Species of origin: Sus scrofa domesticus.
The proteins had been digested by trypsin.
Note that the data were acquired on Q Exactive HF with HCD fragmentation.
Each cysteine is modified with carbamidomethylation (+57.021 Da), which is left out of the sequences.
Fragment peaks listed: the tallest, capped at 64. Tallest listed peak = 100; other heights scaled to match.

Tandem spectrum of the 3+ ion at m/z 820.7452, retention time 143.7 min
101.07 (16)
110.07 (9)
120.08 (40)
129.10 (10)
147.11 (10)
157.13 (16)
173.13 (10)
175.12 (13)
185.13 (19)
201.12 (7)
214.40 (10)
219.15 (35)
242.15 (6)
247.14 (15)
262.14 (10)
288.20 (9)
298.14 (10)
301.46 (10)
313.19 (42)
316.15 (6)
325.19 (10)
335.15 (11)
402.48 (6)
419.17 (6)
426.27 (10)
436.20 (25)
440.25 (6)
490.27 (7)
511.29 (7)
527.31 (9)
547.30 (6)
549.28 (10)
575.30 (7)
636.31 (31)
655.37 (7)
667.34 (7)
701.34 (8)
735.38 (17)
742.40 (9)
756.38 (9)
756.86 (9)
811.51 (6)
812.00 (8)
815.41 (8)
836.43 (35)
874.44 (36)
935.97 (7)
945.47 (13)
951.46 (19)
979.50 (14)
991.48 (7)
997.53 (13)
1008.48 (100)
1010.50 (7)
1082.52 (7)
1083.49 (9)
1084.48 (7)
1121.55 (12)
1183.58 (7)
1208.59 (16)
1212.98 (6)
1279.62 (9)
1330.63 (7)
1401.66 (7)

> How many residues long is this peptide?
It contains 22 residues.

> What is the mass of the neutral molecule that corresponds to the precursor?
Using (m/z − 1.00728) × 3, the mass is 2459.214 Da.

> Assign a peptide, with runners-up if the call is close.
VFTNQELVQAFTHAPAMLEADK (0.99)

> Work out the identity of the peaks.
147.11: y1; 262.14: y2; 575.30: y5; 874.44: y8; 945.47: y9; 1082.52: y10; 1183.58: y11; 1330.63: y12; 1401.66: y13; 701.34: y13++; 935.97: y17++; 247.14: b2; 129.10: y1-H2O; 316.15: y3-NH3; 756.38: y14-H2O++; 756.86: y14-NH3++; 991.48: b18-NH3++; 219.15: a2; 101.07: imm(Q); 110.07: imm(H); 120.08: imm(F)
Probable second peptide in the scan: AIQLTQSPASLAASLGDTVSITCR/3 at m/z 820.76, with 175.12: y1; 185.13: b2; 313.19: b3; 335.15: y2; 426.27: b4; 436.20: y3; 527.31: b5; 549.28: y4; 636.31: y5; 655.37: b6; 735.38: y6; 742.40: b7; 836.43: y7; 951.46: y8; 997.53: b10; 1008.48: y9; 1121.55: y10; 1208.59: y11; 1279.62: y12